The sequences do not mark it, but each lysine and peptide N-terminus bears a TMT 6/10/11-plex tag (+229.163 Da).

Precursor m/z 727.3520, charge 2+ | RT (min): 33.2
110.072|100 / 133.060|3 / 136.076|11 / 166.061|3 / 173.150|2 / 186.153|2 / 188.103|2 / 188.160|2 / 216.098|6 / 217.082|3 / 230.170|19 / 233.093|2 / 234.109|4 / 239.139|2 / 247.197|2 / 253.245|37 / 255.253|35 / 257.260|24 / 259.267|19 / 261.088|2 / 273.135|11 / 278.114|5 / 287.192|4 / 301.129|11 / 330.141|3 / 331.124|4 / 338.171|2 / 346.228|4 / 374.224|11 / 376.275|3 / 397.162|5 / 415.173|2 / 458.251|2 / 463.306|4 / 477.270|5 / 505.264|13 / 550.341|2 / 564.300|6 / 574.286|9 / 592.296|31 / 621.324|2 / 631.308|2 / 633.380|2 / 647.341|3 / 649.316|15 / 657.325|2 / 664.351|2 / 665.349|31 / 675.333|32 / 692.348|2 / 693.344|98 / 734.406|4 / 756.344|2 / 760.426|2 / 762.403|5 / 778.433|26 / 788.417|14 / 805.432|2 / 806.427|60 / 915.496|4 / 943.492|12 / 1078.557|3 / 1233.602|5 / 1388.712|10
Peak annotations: 133.060 y1, 234.109 y2, 287.192 b1, 374.224 b2, 505.264 b3, 592.296 b4, 693.344 b5, 806.427 b6, 943.492 b7, 216.098 y2-H2O, 217.082 y2-NH3, 330.141 y3-H2O, 331.124 y3-NH3, 574.286 b4-H2O, 675.333 b5-H2O, 788.417 b6-H2O, 346.228 a2, 477.270 a3, 564.300 a4, 665.349 a5, 778.433 a6, 915.496 a7, 273.135 internal HY-CO, 278.114 internal YN, 301.129 internal HY, 415.173 internal HYN, 110.072 H immonium, 136.076 Y immonium, 230.170 whole tag
Suggested sequence: GSMSTIHYNTN
Confidence: 99%
Molecular formula: C58[13C]4H97N16[15N]O21S
Precursor mass error: +1.7 ppm
Share of listed intensity explained: 71%
Backbone bonds with an ion: 9 of 10
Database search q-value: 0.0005
Protein match: p54 protein (p54, O49927)
Protein positions: 334-344
Species: Pisum sativum
Precursor neutral mass: 1452.689 Da
Peptide ends: one end was not made by the enzyme

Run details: Sample organism: Lathyrus oleraceus subsp. oleraceus. The sample: material: seed protein isolate. Proteolytic enzyme: trypsin. Data were collected on Q Exactive.